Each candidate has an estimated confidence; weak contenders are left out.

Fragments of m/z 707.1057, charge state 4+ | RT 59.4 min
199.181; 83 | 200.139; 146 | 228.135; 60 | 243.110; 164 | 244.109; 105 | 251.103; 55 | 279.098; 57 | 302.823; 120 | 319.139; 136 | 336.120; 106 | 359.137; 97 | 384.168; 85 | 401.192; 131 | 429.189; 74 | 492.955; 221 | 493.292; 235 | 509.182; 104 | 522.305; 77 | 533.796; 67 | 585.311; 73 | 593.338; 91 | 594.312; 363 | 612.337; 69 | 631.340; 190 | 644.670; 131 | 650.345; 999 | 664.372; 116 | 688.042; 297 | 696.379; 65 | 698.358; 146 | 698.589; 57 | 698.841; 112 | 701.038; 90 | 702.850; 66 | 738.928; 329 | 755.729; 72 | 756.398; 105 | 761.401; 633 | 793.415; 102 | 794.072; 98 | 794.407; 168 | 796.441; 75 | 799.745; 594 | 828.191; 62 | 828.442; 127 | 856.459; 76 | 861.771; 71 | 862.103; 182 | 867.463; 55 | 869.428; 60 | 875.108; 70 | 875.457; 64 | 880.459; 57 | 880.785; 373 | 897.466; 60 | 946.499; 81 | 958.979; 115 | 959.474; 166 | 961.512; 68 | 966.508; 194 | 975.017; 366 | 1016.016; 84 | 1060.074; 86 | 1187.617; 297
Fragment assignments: int GIG 228.135, b3 243.110, int GW 244.109, int DY-CO 251.103, int DY 279.098, int DYG 336.120, int GWD 359.137, a4 401.192, b4 429.189, y13+++ 492.955, y13+++ iso1 493.292, y16+++ 612.337, y17+++ 631.340, y18+++ 650.345, y19+++ 688.042, prec-NH3++++ 702.850, y13++ 738.928, y21+++ 761.401, y14++ 796.441, y22+++ 799.745, y23+++ 861.771, y23+++ iso1 862.103, y24+++ 880.785, y17++ 946.499, y18-NH3++ 966.508, y18++ 975.017, y20++ 1060.074
Best match: GQGWDYGIGGGWDHISVRANATRVPR
Assignment confidence: 90%
Mods: none
Elemental formula: C124H185N41O36
Mass error: +1.1 ppm
Backbone bonds with an ion: 11 of 25
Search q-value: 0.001
Protein match: Tectonin beta-propeller repeat-containing protein 1 (Tecpr1, Q80VP0)
Measured neutral mass: 2824.394 Da

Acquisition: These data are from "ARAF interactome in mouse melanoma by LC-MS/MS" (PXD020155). The origin of the sample is Mus musculus. Recorded for this sample: strain: NRAS-mutated mouse melanoma cells; material: cultured melanoma cells; medium: HAM F-12 with 10% fetal bovine serum; extract: anti-ARAF immunoprecipitation, on-bead tryptic digest. Digest: trypsin. Acquired on Q Exactive HF-X with HCD.